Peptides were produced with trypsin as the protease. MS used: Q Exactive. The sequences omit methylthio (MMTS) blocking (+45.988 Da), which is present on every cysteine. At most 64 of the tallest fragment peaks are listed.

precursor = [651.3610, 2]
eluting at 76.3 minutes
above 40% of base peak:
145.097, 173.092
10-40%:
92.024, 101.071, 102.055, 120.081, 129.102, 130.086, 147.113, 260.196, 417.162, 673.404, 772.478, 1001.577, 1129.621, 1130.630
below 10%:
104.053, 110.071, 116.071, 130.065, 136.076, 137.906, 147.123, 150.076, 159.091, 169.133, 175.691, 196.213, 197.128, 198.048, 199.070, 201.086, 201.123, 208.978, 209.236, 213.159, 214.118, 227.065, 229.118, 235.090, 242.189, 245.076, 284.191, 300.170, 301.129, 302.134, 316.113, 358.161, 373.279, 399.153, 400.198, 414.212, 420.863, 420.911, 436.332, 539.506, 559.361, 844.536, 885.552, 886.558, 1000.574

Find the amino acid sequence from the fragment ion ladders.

Since the precursor at m/z 651.3610 has charge 2+, its neutral mass is 1300.707 Da.

The y ladder begins at 19.018 (water plus a proton) and is read from the C-terminus:
y1 147.113: +128.095 = K
y2 260.196: +113.083 = L/I
y3 373.279: +113.083 = L/I
y4 559.361: +186.082 = W
y5 673.404: +114.043 = N
y6 772.478: +99.074 = V
y7 885.552: +113.074 = L/I
y8 1000.574: +115.022 = D
y9 1129.621: +129.047 = E
Gap between the last y ion and the whole peptide (MH+): 172.09 = a gap, perhaps A + T

b ions read from the N-terminal end; the starting point is a proton (1.007):
b2 173.092: +172.085 = a gap, perhaps A + T
b3 302.134: +129.042 = E
b4 417.162: +115.028 = D

Combined: [172.085]EDLVNWLLK. These steps give only the mass of each gap. L stands for leucine or isoleucine, which have the same mass.

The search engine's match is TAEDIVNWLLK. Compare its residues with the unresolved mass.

TA accounts for the 172.085 gap (calc. 172.085).
Whole peptide: calculated 1300.703 Da, measured 1300.707.

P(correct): 99%
Peaks accounted for:
102.055 → immonium E
129.102 → y1-H2O+
130.086 → y1-NH3+
145.097 → a2+
147.113 → y1+
159.091 → immonium W
173.092 → b2+
201.086 → internal AE
201.123 → internal DI-CO
213.159 → internal IV
214.118 → internal VN
227.065 → internal ED-H2O
229.118 → internal DI
245.076 → internal ED
260.196 → y2+
300.170 → internal WL
301.129 → internal NW
302.134 → b3+
316.113 → internal AED
358.161 → internal EDI
373.279 → y3+
399.153 → b4-H2O+
400.198 → internal VNW
414.212 → internal NWL
417.162 → b4+
559.361 → y4+
673.404 → y5+
772.478 → y6+
885.552 → y7+
1000.574 → y8+
1129.621 → y9+
1130.630 → y9+ iso1